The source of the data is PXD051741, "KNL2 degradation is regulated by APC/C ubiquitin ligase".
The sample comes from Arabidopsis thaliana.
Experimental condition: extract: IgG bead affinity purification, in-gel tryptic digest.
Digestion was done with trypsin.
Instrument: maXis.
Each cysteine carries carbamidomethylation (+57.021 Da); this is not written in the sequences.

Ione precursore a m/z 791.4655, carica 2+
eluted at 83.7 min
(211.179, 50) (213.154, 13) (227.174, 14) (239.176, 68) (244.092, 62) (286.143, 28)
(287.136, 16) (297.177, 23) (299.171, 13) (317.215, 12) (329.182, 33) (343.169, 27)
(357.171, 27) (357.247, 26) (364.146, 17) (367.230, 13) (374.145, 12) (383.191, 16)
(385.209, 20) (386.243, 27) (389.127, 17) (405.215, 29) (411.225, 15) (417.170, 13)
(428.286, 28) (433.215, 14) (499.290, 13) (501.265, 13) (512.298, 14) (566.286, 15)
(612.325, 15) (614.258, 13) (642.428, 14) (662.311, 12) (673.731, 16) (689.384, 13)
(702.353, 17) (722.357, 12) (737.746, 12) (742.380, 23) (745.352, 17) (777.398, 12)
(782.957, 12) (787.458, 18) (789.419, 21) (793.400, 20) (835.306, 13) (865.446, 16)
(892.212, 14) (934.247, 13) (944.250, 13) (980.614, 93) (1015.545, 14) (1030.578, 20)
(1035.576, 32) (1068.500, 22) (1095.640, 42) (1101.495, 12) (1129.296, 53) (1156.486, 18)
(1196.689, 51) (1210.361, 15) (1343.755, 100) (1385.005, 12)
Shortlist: {"(+26.02)-LVFTDPIQTLAPIK": "medium"}
Peak identities: 211.179 (a2) | 239.176 (b2) | 357.247 (y3) | 386.243 (b3) | 428.286 (y4) | 782.957 (precursor-17^2+) | 980.614 (y9) | 1095.640 (y10) | 1196.689 (y11) | 1343.755 (y12)